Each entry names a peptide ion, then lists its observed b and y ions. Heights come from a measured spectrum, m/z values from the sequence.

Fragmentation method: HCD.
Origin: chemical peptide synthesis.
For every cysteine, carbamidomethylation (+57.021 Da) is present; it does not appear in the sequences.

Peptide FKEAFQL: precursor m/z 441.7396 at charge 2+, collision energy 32
132.102: 1.00 (y1)
260.160: 0.07 (y2)
276.171: 0.33 (b2)
312.163: 0.16 (b5²⁺)
405.213: 0.23 (b3)
476.250: 0.65 (b4)
623.319: 0.42 (b5)
735.404: 0.14 (y6)
751.377: 0.14 (b6)

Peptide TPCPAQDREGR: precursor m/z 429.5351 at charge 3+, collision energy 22
199.108: 0.12 (b2)
232.140: 0.02 (y2)
259.146: 0.04 (y4²⁺)
359.138: 0.04 (b3)
416.207: 0.05 (y7²⁺)
464.733: 1.00 (y8²⁺)
528.232: 0.02 (b9²⁺)
544.749: 0.87 (y9²⁺)
593.275: 0.32 (y10²⁺)

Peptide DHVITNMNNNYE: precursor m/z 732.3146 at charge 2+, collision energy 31
148.060: 0.13 (y1)
253.093: 0.74 (b2)
311.124: 0.43 (y2)
352.162: 1.00 (b3)
465.246: 0.45 (b4)
520.235: 0.15 (b9²⁺)
566.293: 0.17 (b5)
577.256: 0.13 (b10²⁺)
658.788: 0.13 (b11²⁺)
680.336: 0.31 (b6)
811.377: 0.31 (b7)
925.420: 0.18 (b8)
1039.463: 0.14 (b9)
1153.505: 0.26 (b10)

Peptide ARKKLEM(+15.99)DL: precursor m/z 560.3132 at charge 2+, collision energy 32
228.146: 0.06 (b2)
247.129: 0.17 (y2)
356.240: 0.10 (b3)
363.735: 0.17 (b6²⁺)
394.164: 0.21 (y3)
437.252: 0.36 (b7²⁺)
484.335: 0.30 (b4)
494.766: 1.00 (b8²⁺)
597.419: 0.33 (b5)
726.462: 0.61 (b6)
892.481: 0.11 (y7)

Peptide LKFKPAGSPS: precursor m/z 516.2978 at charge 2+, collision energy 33
106.050: 0.03 (y1)
203.103: 1.00 (y2)
242.186: 0.17 (b2)
290.135: 0.05 (y3)
389.255: 0.08 (b3)
415.250: 0.03 (b8²⁺)
459.756: 0.17 (y9²⁺)
463.777: 0.04 (b9²⁺)
515.246: 0.28 (y6)
517.350: 0.05 (b4)
643.341: 0.09 (y7)
742.461: 0.03 (b7)
790.409: 0.47 (y8)
829.493: 0.38 (b8)
918.504: 0.05 (y9)

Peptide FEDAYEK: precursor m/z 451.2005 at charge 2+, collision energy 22
147.113: 0.05 (y1)
276.155: 0.05 (y2)
277.118: 0.43 (b2)
392.145: 0.06 (b3)
439.219: 0.06 (y3)
463.182: 0.02 (b4)
510.256: 0.10 (y4)
625.283: 1.00 (y5)
754.325: 0.31 (y6)

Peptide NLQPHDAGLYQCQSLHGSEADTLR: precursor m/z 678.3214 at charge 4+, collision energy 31
175.119: 0.20 (y1)
228.134: 0.22 (b2)
356.193: 0.18 (b3)
389.251: 0.35 (y3)
493.239: 0.43 (y9²⁺)
504.278: 0.07 (y4)
575.315: 0.15 (y5)
593.297: 0.19 (y11²⁺)
657.326: 0.09 (y12²⁺)
669.318: 0.08 (y18³⁺)
704.357: 0.07 (y6)
705.331: 0.08 (b6)
737.341: 1.00 (y13²⁺)
753.347: 0.46 (y20³⁺)
785.698: 0.41 (y21³⁺)
791.389: 0.17 (y7)
801.370: 0.46 (y14²⁺)
833.390: 0.25 (b8)
848.411: 0.85 (y8)
882.902: 0.48 (y15²⁺)
946.474: 0.54 (b9)
967.955: 0.13 (y17²⁺)
985.470: 0.59 (y9)
1003.473: 0.24 (y18²⁺)
1003.961: 0.19 (b18²⁺)
1060.987: 0.28 (y19²⁺)
1098.554: 0.12 (y10)
1109.537: 0.07 (b10)
1129.516: 0.08 (y20²⁺)
1185.586: 0.18 (y11)